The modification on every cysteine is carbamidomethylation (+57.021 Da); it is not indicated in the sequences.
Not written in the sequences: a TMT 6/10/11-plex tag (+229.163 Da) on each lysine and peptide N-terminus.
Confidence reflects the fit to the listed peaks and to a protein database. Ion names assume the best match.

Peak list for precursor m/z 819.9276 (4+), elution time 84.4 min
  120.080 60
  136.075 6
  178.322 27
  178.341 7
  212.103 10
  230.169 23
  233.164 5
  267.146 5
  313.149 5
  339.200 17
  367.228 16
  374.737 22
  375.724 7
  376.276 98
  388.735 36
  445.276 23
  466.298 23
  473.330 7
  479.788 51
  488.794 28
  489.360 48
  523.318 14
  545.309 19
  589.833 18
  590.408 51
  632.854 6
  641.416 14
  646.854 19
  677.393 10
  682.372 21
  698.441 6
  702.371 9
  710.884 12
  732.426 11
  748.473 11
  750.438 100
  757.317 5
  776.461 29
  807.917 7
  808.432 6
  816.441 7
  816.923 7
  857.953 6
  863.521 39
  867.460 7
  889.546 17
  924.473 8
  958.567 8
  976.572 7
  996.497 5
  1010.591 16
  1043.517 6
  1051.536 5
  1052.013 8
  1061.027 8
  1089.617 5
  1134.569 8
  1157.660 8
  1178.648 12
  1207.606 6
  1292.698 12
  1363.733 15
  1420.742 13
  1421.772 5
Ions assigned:
376.28 y1 +K
489.36 y2 +I
590.41 y3 +T
750.44 y4 +C
375.72 y4++
863.52 y5 +I
1010.59 y6 +F
1157.66 y7 +F
367.23 b1 +H
466.30 b2 +V
523.32 b3 +G
677.39 b5 +PG
339.20 b5++
776.46 b6 +V
388.74 b6++
889.55 b7 +L
445.28 b7++
976.57 b8 +S
488.79 b8++
1178.65 b10 +MA
589.83 b10++
1292.70 b11 +N
646.85 b11++
1363.73 b12 +A
682.37 b12++
710.88 b13++ +G
816.92 b15++ +PN[+0.9840]
924.47 b17++ +TN
996.50 b19++ +GS
732.43 y4-H2O
958.57 b8-H2O
479.79 b8-H2O++
1089.62 b9-H2O
545.31 b9-H2O++
702.37 b13-NH3++
807.92 b15-H2O++
1052.01 b20-NH3++
212.10 GPG internal
120.08 immonium F
230.17 cleaved tag
Hits:
#1 HVGPGVLSMANAGPN[+0.9840]TNGSQFFICTIK [0.55]
#2 HVGPGVLSMANAGPNTN[+0.9840]GSQFFICTIK [0.40]
The doubt is over which residue is modified.
Source protein: Peptidyl-prolyl cis-trans isomerase F, mitochondrial (PPIF, P30405) | Residues: 134-160 | Observed mass: 3275.681 Da

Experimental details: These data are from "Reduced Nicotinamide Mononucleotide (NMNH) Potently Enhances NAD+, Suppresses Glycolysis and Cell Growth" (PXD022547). Sample organism: Homo sapiens. Digestion of the proteins employed trypsin. Run on Orbitrap Fusion Lumos, fragmented with HCD.